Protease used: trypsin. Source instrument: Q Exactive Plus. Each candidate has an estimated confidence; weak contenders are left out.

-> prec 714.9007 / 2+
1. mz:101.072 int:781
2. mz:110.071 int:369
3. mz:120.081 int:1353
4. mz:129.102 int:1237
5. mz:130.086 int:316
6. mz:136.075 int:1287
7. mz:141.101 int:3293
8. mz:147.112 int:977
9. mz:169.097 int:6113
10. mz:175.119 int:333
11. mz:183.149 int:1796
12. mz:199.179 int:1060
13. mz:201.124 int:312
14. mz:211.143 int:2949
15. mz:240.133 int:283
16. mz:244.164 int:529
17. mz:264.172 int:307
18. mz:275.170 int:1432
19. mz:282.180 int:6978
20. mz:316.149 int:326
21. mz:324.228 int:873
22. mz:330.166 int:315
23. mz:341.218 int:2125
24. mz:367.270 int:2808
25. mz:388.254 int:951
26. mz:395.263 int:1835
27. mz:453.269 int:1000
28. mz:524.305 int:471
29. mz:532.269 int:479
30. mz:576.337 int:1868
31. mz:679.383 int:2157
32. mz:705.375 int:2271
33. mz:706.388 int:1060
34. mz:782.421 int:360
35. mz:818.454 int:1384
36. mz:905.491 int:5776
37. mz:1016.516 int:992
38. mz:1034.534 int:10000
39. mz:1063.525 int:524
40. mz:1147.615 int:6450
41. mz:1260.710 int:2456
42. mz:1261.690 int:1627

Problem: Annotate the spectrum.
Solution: y1-H2O 129.102; y1-NH3 130.086; a2 141.101; y1 147.112; b2 169.097; internal-PL-CO 183.149; y2-NH3 201.124; internal-PL 211.143; b3-H2O 264.172; y3 275.170; b3 282.180; internal-PLI 324.228; internal-IES 330.166; a4 367.270; y4 388.254; b4 395.263; internal-PLIE 453.269; b5 524.305; y6 576.337; y13 2+ 679.383; y7 705.375; p-NH3 2+ 706.388; y8 818.454; y9 905.491; y10-H2O 1016.516; y10 1034.534; y11 1147.615; y12 1260.710

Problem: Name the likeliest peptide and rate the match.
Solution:
1) APLIESIESTLGAK, probability 99%

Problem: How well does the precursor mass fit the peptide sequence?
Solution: Referenced to the computed m/z of 714.9009, the error is -0.2 ppm.

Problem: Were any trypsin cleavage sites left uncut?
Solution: Zero missed sites.

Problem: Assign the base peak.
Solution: The identity of the m/z 1034.534 peak is y10: the last 10 residues (ESIESTLGAK), charge 1+.